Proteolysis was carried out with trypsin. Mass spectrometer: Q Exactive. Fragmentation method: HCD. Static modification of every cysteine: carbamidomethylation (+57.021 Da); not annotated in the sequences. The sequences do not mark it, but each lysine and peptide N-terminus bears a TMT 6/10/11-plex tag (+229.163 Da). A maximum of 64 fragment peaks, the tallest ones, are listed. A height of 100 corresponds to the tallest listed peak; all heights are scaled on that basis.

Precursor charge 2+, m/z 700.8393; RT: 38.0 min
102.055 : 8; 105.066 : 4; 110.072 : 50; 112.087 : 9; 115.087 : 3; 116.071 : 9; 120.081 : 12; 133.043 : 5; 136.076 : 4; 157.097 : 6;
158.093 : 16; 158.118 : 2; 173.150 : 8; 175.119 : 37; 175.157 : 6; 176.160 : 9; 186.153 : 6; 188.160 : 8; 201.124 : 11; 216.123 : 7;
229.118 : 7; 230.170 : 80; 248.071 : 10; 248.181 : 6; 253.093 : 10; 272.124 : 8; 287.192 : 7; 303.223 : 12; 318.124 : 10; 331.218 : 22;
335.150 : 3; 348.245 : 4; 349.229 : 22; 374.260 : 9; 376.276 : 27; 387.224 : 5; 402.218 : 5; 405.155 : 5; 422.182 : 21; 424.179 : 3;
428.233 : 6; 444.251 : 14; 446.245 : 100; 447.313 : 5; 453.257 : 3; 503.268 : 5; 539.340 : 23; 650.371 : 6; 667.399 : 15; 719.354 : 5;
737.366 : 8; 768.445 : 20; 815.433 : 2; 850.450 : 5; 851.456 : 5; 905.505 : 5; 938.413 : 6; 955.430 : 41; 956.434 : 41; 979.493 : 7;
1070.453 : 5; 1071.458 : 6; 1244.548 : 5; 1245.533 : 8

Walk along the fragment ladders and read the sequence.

The precursor, m/z 700.8393 with charge state 2+, has neutral mass 1399.664 Da.

From a start of water plus a proton (19.018), the y ions read from the C-terminal end:
y1 175.119: +156.101 = R
y2 335.150: +160.031 = C(+57.02)
y3 422.182: +87.032 = S
y ion 955.430: +533.248 = an unassigned stretch
y ion 1070.453: +115.023 = a gap consistent with D
Difference between MH+ and the last y ion: 330.22 = T with the terminal +229.16

b series from the N-terminal end, starting value H+ (1.007):
b1 331.218: +330.211 = T with the terminal +229.16
b2 446.245: +115.027 = a gap consistent with D
b3 503.268: +57.023 = G
b5 737.366: +234.098 = tentatively A + Y, or F + S, or H + P, order unknown
b6 850.450: +113.084 = L/I
b7 979.493: +129.043 = E
Beyond the last b ion, up to the whole peptide (MH+, less water): 403.17 = an unassigned stretch

From these steps alone: T[115.027]G[234.098]LESCR. I and L are not distinguished.

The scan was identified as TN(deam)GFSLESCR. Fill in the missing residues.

The gap of 115.027 is N(deam), calculated 115.027.
The gap of 234.098 is FS, calculated 234.100.
Peptide mass: 1399.660 Da (calculated).

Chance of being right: 0.99
Matched peaks:
102.06 imm. E
112.09 imm. R-NH3
120.08 imm. F
133.04 imm. C(cam)
158.09 y1-NH3
175.12 y1
230.17 intact tag
303.22 a1
318.12 y2-NH3
331.22 b1
335.15 y2
405.16 y3-NH3
422.18 y3
428.23 b2-H2O
446.25 b2
503.27 b3
719.35 b5-H2O
737.37 b5
850.45 b6
955.43 y8
956.43 y8 13C
979.49 b7
1070.45 y9
1071.46 y9 13C